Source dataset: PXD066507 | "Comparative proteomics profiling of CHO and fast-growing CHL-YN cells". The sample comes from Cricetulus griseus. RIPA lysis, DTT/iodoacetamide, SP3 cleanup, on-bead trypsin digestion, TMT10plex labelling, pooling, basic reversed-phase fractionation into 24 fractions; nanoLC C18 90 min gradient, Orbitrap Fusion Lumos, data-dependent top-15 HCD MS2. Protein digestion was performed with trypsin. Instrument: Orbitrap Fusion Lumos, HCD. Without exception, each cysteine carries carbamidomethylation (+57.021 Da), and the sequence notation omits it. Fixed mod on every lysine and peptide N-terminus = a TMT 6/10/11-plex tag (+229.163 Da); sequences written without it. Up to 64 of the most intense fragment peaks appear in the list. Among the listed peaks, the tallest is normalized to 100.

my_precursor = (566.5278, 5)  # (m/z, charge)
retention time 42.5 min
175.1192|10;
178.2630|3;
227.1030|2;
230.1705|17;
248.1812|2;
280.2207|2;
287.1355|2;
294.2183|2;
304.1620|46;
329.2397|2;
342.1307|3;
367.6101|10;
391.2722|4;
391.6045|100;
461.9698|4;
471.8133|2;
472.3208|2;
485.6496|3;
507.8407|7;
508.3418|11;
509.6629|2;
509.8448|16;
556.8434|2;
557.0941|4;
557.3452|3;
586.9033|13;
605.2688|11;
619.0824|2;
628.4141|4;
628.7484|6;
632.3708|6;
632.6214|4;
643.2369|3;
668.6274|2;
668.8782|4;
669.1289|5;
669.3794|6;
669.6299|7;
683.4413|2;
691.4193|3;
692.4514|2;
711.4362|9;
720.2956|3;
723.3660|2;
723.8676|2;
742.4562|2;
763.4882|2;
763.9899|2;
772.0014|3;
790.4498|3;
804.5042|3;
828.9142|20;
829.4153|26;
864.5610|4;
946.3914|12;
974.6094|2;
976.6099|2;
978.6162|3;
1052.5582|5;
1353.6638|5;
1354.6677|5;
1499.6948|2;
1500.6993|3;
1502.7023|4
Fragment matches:
ion	m/z
y1 +R	175.1192
y2 +E	304.1620
y4 +WD	605.2688
y5 +D	720.2956
y7 +PE	946.3914
y10++ +AAK	723.3660
y12++ +PN	828.9142
b1++ +K	294.2183
b4++ +IKD	586.9033
b4+++	391.6045
b6++ +PN	692.4514
b6+++	461.9698
b7+++ +A	485.6496
b8++ +A	763.4882
b9+++ +K	628.4141
y2-NH3	287.1355
b6-H2O++	683.4413
PE internal	227.1030
PED internal	342.1307
PEDWD internal	643.2369
PNAAK internal	711.4362
tag ion	230.1705
b9+++ 13C	628.7484
y10++ 13C	723.8676
b8++ 13C	763.9899
y12++ 13C	829.4153
Peptide: KIKDPNAAKPEDWDER
ID confidence: confident
Mods: only the fixed ones | Formula: C115[13C]16H210N28[15N]4O36 | Calculated monoisotopic mass: 2827.6004 Da | Bond coverage: 10 of 15 | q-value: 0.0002 | Source protein: Calreticulin (H671_3g9525, G3HCX8) | Protein positions: 207-222 | Taxon: Cricetulus griseus | Precursor neutral mass: 2827.603 Da